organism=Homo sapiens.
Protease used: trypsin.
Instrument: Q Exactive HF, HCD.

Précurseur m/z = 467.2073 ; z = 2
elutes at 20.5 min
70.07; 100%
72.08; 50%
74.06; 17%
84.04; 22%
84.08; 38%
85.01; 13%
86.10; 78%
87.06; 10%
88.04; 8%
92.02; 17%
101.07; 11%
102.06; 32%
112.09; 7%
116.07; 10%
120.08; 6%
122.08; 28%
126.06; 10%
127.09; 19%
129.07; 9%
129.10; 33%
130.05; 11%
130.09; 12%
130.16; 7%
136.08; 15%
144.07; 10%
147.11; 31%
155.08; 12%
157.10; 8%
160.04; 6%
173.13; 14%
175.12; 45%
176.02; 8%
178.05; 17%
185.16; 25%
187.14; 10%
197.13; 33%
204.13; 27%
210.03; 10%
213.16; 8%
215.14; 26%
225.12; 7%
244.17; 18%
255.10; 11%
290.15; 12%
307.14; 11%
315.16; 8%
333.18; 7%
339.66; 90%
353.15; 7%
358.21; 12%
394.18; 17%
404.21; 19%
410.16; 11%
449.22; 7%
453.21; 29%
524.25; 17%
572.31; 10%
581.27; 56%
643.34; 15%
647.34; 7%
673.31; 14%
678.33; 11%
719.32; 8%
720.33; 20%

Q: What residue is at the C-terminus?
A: R = arginine.

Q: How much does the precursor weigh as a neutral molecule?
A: Neutral mass: 932.400 Da; formula: (m/z − 1.00728) × 2.

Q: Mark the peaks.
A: y1 +R at 175.12; y2 +D at 290.15; y3 +Y at 453.21; y4 +A at 524.25; y5 +G at 581.27; y6 +P at 678.33; y6++ at 339.66; b4 at 353.15; b5 +G at 410.16; a1 at 84.04; imm. P at 70.07; imm. D at 88.04; imm. Q at 101.07; imm. R-NH3 at 112.09; imm. Y at 136.08

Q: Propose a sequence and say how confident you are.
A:
* [-17.0265]-QGSPGAYDR (99%)

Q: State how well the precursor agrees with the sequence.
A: Referenced to the computed m/z of 467.2067, the error is +1.3 ppm.

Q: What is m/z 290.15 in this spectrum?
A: The peak at m/z 290.15 is y2: the last 2 residues (DR), charge 1+.

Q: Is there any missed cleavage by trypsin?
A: None.

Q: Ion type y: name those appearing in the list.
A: y1, y2, y3, y4, y5 and y6.